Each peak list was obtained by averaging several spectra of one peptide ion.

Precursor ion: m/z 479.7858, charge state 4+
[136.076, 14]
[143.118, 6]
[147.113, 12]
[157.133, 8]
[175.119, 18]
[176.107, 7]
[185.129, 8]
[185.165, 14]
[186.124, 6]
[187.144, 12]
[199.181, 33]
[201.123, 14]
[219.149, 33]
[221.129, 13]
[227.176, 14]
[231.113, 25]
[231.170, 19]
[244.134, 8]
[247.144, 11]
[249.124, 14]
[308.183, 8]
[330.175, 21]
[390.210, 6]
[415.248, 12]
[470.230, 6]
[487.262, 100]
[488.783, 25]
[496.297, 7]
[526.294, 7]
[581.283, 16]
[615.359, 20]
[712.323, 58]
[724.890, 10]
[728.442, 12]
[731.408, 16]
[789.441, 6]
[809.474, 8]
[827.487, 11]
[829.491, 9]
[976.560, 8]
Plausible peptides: {"LLIKEETIFTLKPGTGR": "99%"}
Mods: none
Calculated monoisotopic mass: 1915.1142 Da
Backbone bonds with an ion: 11 of 16
Stretches of unproven order: E5-T7, G14-G16
Fragment ions:
175.119,y1+
199.181,a2+
221.129,internal FT-CO
227.176,b2+
231.113,internal FT-H2O
244.134,y5++
249.124,internal FT
308.183,y6++
390.210,y4+
415.248,y8++
487.262,y5+
488.783,y9++
526.294,y14+++
615.359,y6+
724.890,y13++
728.442,y7+
809.474,b7-H2O+
827.487,b7+
829.491,y8+
976.560,y9+

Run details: Taxonomy: Escherichia coli. Precursors were fragmented using HCD.